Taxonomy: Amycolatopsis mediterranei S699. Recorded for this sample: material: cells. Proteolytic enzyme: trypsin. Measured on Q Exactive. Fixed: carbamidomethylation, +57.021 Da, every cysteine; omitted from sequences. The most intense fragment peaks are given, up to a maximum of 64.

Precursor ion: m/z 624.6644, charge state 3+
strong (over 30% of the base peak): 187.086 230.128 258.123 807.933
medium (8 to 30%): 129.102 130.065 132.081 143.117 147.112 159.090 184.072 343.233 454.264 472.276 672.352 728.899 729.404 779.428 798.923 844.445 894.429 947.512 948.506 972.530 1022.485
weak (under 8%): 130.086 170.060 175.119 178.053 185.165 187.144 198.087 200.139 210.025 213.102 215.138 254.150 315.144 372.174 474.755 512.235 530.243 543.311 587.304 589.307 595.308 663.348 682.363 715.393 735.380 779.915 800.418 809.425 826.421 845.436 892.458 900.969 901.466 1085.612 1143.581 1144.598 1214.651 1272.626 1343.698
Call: AWGTIEELKEKDEPVK, probability 0.99
Mods: none
Intensity explained: 61%
Cleavages seen: 14 of 15
Protein: Small ribosomal subunit protein bS1 (rpsA, A0A9R0UBF5)
Taxon: Amycolatopsis mediterranei
Precursor neutral mass: 1870.971 Da
Order not shown by the fragments: P14-V15
Ion assignments:
129.102: y1-H2O
130.086: y1-NH3
147.112: y1
159.090: immonium W
187.144: int TI-CO
215.138: int TI
230.128: a2
258.123: b2
315.144: b3
343.233: y3
372.174: int IEE
454.264: y4-H2O
472.276: y4
543.311: y9++
587.304: y5
663.348: y11-H2O++
672.352: y11++
715.393: y6
728.899: y12++
729.404: y12++ iso1
779.428: y13++
798.923: y14-H2O++
807.933: y14++
826.421: y7-H2O
844.445: y7
892.458: y15-NH3++
900.969: y15++
972.530: y8
1085.612: y9
1214.651: y10
1343.698: y11